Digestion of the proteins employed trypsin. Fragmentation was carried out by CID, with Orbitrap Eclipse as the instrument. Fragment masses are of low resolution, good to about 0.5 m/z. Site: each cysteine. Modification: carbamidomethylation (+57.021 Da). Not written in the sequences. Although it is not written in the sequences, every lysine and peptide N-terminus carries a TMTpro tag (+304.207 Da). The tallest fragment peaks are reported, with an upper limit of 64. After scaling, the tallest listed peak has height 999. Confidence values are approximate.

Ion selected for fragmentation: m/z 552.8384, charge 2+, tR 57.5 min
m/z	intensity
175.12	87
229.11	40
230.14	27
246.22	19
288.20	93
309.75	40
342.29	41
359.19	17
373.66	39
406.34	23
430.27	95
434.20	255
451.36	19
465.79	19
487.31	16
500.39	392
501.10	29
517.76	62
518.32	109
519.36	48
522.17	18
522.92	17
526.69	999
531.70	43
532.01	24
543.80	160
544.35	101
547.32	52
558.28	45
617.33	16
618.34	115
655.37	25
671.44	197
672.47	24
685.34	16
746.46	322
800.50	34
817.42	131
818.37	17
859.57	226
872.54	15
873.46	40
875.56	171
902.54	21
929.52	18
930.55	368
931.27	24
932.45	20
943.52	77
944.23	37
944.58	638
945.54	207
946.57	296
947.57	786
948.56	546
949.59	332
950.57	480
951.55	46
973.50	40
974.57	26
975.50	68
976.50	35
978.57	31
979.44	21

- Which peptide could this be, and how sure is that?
  EIAQLAR (very high)

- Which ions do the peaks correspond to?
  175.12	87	y1
229.11	40	y2-NH3
230.14	27	n/a
246.22	19	y2
288.20	93	n/a
309.75	40	n/a
342.29	41	y3-NH3
359.19	17	n/a
373.66	39	n/a
406.34	23	a1
430.27	95	n/a
434.20	255	b1
451.36	19	n/a
465.79	19	n/a
487.31	16	n/a
500.39	392	n/a
501.10	29	n/a
517.76	62	n/a
518.32	109	n/a
519.36	48	n/a
522.17	18	n/a
522.92	17	n/a
526.69	999	n/a
531.70	43	n/a
532.01	24	n/a
543.80	160	precursor-H2O^2
544.35	101	n/a
547.32	52	b2
558.28	45	y5
617.33	16	n/a
618.34	115	b3
655.37	25	n/a
671.44	197	y6
672.47	24	y6+i
685.34	16	n/a
746.46	322	b4
800.50	34	n/a
817.42	131	n/a
818.37	17	n/a
859.57	226	b5
872.54	15	n/a
873.46	40	n/a
875.56	171	n/a
902.54	21	a6
929.52	18	n/a
930.55	368	b6
931.27	24	n/a
932.45	20	n/a
943.52	77	n/a
944.23	37	n/a
944.58	638	n/a
945.54	207	n/a
946.57	296	n/a
947.57	786	n/a
948.56	546	n/a
949.59	332	n/a
950.57	480	n/a
951.55	46	n/a
973.50	40	n/a
974.57	26	n/a
975.50	68	n/a
976.50	35	n/a
978.57	31	n/a
979.44	21	n/a

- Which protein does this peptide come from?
  Putative transcriptional regulator (KY5_3559c, A0A291QAQ6), residues 279 to 285 (other genes whose proteins hold it: 1).

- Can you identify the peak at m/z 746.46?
  The peak at m/z 746.46 is the ion b4, which here means the first 4 residues (EIAQ), charge 1+.

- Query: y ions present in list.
  y1, y2, y5 and y6.